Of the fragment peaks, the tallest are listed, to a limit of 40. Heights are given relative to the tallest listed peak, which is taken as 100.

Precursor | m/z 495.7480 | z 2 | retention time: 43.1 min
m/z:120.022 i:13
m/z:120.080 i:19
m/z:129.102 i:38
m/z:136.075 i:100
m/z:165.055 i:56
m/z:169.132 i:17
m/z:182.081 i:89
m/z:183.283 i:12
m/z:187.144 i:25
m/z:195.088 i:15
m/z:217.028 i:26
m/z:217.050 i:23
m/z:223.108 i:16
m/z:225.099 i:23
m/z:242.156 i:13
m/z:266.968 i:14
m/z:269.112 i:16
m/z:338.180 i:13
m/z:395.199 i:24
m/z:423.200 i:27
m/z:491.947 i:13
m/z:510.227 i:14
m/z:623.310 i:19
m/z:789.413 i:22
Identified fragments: y1 (182.08), y2 (269.11), b3 (338.18), b4 (395.20), b6 (623.31), internal-HG (195.09), internal-SH (225.10), immonium Y (136.08)
Peptide matches:
1. ISHGLDVSY 99%
Mods: none
Mass error: -0.4 ppm
Backbone bonds with an ion: 5 of 8
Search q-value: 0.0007
Observed mass: 989.481 Da

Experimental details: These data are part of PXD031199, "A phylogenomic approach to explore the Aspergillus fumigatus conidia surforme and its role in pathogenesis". Sample conditions: material: conidial surface peptides (trypsin shaving); medium: potato dextrose agar. The digestion used trypsin. The experiment used Q Exactive HF as its mass spectrometer.